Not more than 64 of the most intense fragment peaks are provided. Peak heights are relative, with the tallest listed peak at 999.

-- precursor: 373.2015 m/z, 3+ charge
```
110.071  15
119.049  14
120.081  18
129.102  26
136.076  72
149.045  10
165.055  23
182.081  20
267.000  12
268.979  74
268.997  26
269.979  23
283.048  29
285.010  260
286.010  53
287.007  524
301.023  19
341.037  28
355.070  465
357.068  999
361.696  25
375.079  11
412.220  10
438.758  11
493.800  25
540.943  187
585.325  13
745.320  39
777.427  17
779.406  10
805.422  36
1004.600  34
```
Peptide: KLDDLHTLY
Estimated confidence: 0.90
Also possible: none in contention
Modified residues: none; Theoretical neutral mass: 1116.5815 Da; Precursor error: +1.0 ppm; Matched intensity: 6%; Protein match: Golgi-associated PDZ and coiled-coil motif-containing protein (GOPC, Q9HD26); Location: 449-457; Precursor neutral mass: 1116.583 Da
Assigned peaks:
```
110.071  15 = imm. H
119.049  14 = ?
120.081  18 = ?
129.102  26 = ?
136.076  72 = imm. Y
149.045  10 = ?
165.055  23 = ?
182.081  20 = y1
267.000  12 = ?
268.979  74 = ?
268.997  26 = ?
269.979  23 = ?
283.048  29 = ?
285.010  260 = ?
286.010  53 = ?
287.007  524 = ?
301.023  19 = ?
341.037  28 = ?
355.070  465 = ?
357.068  999 = ?
361.696  25 = b6^2
375.079  11 = ?
412.220  10 = b7^2
438.758  11 = ?
493.800  25 = ?
540.943  187 = ?
585.325  13 = b5
745.320  39 = ?
777.427  17 = ?
779.406  10 = ?
805.422  36 = b7-18
1004.600  34 = ?
```

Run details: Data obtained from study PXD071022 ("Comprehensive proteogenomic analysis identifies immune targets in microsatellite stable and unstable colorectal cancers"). Derived from Homo sapiens. Sample conditions: material: primary tumor tissue (colon); clinical group: colorectal adenocarcinoma; extract: HLA class I peptides (W6/32 immunoprecipitation). Digestion: none; peptides measured without protease treatment. Note that the instrument was Orbitrap Ascend.